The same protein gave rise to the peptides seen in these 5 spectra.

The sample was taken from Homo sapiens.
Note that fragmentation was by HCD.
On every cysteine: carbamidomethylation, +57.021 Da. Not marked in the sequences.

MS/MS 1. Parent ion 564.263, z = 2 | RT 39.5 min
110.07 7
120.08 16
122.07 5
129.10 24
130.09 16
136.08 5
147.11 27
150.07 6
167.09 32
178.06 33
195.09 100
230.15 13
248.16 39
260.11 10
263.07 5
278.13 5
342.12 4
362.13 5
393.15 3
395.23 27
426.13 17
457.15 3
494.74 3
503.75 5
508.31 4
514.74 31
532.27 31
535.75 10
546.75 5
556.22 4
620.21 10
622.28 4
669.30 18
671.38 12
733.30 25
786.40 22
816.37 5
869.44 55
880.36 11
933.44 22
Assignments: [(147.11, "y1"), (248.16, "y2"), (395.23, "y3"), (508.31, "y4"), (671.38, "y5"), (786.40, "y6"), (933.44, "y7"), (535.75, "y8^2+"), (195.09, "b2"), (342.12, "b3"), (457.15, "b4"), (620.21, "b5"), (733.30, "b6"), (880.36, "b7"), (129.10, "y1-H2O"), (130.09, "y1-NH3"), (230.15, "y2-H2O"), (869.44, "y7-CH4SO"), (503.75, "y8-CH4SO^2+"), (278.13, "b3-CH4SO"), (393.15, "b4-CH4SO"), (669.30, "b6-CH4SO"), (816.37, "b7-CH4SO"), (167.09, "a2"), (532.27, "precursor-CH4SO^2+"), (263.07, "internal-M(+15.99)D"), (426.13, "internal-M(+15.99)DY"), (110.07, "immonium H"), (120.08, "immonium F"), (136.08, "immonium Y")]
Matches:
1. GHM(+15.99)DYLFTK (0.99)

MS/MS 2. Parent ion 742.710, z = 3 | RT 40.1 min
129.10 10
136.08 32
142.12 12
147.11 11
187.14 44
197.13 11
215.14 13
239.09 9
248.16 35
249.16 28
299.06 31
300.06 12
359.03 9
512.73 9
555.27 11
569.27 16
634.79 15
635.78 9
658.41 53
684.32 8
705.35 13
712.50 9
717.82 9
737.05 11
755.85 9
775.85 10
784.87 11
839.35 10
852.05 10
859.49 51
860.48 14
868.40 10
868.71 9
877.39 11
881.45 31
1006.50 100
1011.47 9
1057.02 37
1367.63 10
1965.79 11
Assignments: [(147.11, "y1"), (248.16, "y2"), (658.41, "y6"), (859.49, "y8"), (881.45, "y15^2+"), (1006.50, "y17^2+"), (1057.02, "y18^2+"), (215.14, "b2"), (569.27, "b9^2+"), (634.79, "b10^2+"), (1367.63, "b11"), (684.32, "b11^2+"), (784.87, "b13^2+"), (129.10, "y1-H2O"), (197.13, "b2-H2O"), (775.85, "b13-H2O^2+"), (868.40, "b15-NH3^2+"), (187.14, "a2"), (737.05, "precursor-NH3^3+"), (136.08, "immonium Y")]
Matches:
1. ITSYTHRDYMVSNPSLITK (0.99)

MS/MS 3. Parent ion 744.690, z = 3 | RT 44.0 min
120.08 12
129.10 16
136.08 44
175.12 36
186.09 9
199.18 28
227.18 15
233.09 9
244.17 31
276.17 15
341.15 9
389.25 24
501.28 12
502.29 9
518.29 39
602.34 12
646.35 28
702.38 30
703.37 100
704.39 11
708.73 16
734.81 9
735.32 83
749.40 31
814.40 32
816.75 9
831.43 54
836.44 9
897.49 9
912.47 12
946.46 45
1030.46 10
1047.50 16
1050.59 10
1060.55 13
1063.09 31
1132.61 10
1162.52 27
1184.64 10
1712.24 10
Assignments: [(175.12, "y1"), (276.17, "y2"), (389.25, "y3"), (518.29, "y4"), (646.35, "y5"), (703.37, "y6"), (831.43, "y7"), (946.46, "y8"), (1047.50, "y9"), (1162.52, "y10"), (501.28, "b4"), (602.34, "b5"), (749.40, "b6"), (912.47, "b7"), (814.40, "y7-NH3"), (120.08, "b2-H2O^2+"), (186.09, "internal-QG"), (136.08, "immonium Y")]
Matches:
1. KQMLTFYSADTDQGQELTR (0.99)

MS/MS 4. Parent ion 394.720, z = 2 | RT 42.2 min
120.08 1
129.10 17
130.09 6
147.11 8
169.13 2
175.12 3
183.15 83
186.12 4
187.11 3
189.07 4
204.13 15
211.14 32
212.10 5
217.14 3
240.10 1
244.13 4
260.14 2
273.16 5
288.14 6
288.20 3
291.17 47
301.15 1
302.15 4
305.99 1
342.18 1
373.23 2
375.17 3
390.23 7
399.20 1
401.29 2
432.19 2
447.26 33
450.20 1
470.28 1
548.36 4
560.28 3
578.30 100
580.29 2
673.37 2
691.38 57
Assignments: [(147.11, "y1"), (204.13, "y2"), (291.17, "y3"), (390.23, "y4"), (447.26, "y5"), (578.30, "y6"), (691.38, "y7"), (211.14, "b2"), (342.18, "b3"), (399.20, "b4"), (129.10, "y1-H2O"), (130.09, "y1-NH3"), (186.12, "y2-H2O"), (187.11, "y2-NH3"), (273.16, "y3-H2O"), (560.28, "y6-H2O"), (673.37, "y7-H2O"), (183.15, "a2"), (189.07, "internal-MG"), (244.13, "internal-GVS"), (288.14, "internal-MGV"), (301.15, "internal-GVSG"), (302.15, "internal-LMG"), (375.17, "internal-MGVS")]
Matches:
1. PLMGVSGK (0.99)

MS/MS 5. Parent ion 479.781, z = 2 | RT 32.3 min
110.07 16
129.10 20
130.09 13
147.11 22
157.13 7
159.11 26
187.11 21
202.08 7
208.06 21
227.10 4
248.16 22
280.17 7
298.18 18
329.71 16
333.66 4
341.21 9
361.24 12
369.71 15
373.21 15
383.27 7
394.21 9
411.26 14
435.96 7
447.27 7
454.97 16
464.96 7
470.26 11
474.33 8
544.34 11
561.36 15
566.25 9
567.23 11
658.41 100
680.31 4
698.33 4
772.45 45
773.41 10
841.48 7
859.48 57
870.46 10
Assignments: [(147.11, "y1"), (248.16, "y2"), (361.24, "y3"), (474.33, "y4"), (561.36, "y5"), (658.41, "y6"), (329.71, "y6^2+"), (772.45, "y7"), (859.48, "y8"), (187.11, "b2"), (129.10, "y1-H2O"), (130.09, "y1-NH3"), (841.48, "y8-H2O"), (159.11, "a2"), (202.08, "internal-SN"), (280.17, "internal-PSL-H2O"), (298.18, "internal-PSL"), (411.26, "internal-PSLI")]
Matches:
1. VSNPSLITK (0.99)

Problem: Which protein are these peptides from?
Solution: Uroplakin-1a (UPK1A, O00322).

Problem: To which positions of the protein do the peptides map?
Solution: PLMGVSGK (50-57), ITSYTHRDYMVSNPSLITK (112-130), VSNPSLITK (122-130), KQMLTFYSADTDQGQELTR (130-148), GHMDYLFTK (208-216).

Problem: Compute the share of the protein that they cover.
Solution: 54 of the 258 residues, or 21%.